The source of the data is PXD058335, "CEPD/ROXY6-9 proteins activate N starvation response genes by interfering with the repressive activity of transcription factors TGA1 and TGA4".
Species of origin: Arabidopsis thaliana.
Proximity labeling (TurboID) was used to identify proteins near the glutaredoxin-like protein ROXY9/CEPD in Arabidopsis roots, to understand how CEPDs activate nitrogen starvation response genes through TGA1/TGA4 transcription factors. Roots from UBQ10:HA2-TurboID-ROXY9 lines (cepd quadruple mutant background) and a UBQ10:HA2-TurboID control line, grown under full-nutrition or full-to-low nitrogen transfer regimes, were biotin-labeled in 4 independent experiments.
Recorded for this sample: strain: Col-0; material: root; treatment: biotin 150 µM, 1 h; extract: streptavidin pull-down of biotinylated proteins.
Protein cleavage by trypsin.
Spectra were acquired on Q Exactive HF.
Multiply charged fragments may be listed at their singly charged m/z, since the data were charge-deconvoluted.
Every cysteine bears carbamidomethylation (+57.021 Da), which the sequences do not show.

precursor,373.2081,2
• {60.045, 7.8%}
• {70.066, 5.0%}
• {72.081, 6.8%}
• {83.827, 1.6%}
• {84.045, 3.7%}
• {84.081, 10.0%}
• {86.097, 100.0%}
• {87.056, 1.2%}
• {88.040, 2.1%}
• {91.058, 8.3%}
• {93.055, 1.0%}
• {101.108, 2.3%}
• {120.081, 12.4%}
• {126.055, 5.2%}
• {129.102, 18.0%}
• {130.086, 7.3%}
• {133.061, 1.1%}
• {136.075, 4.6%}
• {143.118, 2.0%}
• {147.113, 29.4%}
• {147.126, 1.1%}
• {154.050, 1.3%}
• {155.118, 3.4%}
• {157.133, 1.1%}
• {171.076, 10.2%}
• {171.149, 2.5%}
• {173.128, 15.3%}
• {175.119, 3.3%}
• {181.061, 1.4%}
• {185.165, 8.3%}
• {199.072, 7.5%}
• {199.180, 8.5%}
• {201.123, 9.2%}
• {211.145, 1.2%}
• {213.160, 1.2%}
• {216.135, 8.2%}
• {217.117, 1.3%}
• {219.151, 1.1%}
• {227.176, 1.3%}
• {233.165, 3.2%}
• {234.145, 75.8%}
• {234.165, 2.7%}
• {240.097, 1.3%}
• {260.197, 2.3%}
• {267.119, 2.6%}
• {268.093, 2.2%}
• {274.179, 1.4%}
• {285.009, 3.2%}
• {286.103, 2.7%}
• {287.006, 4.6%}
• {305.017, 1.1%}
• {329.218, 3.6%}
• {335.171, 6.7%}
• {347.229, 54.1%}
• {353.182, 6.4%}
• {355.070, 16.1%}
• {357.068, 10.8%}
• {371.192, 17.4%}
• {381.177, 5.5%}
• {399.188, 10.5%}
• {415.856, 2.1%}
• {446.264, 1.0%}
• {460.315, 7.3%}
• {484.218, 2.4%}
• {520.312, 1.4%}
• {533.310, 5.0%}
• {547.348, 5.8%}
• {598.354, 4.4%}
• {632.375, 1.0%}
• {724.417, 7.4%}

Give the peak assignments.
60.045 imm S
84.045 a1
84.081 imm K-NH3
86.097 imm L/I
101.108 imm K
129.102 y1-H2O
130.086 y1-NH3
147.113 y1
171.076 a2
173.128 int SL-CO
181.061 b2-H2O
199.072 b2
199.180 int LL-CO
201.123 int SL
216.135 y2-H2O
217.117 y2-NH3
227.176 int LL
234.145 y2
268.093 b3-H2O
274.179 y5 2+
286.103 b3
329.218 y3-H2O
347.229 y3
371.192 a4
381.177 b4-H2O
399.188 b4
460.315 y4
547.348 y5

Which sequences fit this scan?
[Gln->pyro-Glu]-QSSLLSK (prob. 99%)